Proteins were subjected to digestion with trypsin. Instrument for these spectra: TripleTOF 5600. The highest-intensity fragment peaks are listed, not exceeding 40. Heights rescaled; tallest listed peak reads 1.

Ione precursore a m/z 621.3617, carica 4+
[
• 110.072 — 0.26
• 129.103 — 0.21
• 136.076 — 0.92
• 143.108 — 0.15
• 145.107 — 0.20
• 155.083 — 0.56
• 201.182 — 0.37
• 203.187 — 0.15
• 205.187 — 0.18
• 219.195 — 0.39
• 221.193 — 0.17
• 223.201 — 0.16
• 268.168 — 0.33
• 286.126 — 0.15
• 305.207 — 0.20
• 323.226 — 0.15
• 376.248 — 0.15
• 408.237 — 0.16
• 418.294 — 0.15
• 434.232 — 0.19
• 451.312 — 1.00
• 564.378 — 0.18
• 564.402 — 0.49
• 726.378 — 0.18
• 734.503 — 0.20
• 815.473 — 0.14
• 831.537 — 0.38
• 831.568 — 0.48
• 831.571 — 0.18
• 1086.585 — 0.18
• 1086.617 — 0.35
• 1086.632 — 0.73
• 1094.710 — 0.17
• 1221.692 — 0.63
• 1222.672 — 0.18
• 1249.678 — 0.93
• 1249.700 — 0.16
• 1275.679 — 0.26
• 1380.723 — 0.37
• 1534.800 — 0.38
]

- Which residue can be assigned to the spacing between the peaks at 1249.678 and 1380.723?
  Observed difference: 131.045. Matching residue: methionine (M). Residue mass: 131.040.

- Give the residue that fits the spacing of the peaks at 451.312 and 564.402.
  The gap amounts to 113.090; the matching residue is leucine or isoleucine (L/I) at residue mass 113.084.

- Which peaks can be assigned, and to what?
  136.076 -> Y immonium; 155.083 -> PG internal; 376.248 -> b1; 408.237 -> b5^2+; 451.312 -> y1; 564.402 -> y2; 726.378 -> b11^2+; 734.503 -> y4; 815.473 -> b5; 831.568 -> y5; 1086.617 -> b8; 1221.692 -> a9; 1249.678 -> b9; 1380.723 -> b10; 1534.800 -> b12-H2O

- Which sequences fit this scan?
  * [+304.2054]-ARPGEITGYMATVPGLLK[+304.2054] - 99%

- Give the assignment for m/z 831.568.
  m/z 831.568: y5, the last 5 residues (PGLLK), charge 1+.

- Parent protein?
  MARVEL domain-containing protein (MYADM, A0ABI7YKD4), residues 160 to 177.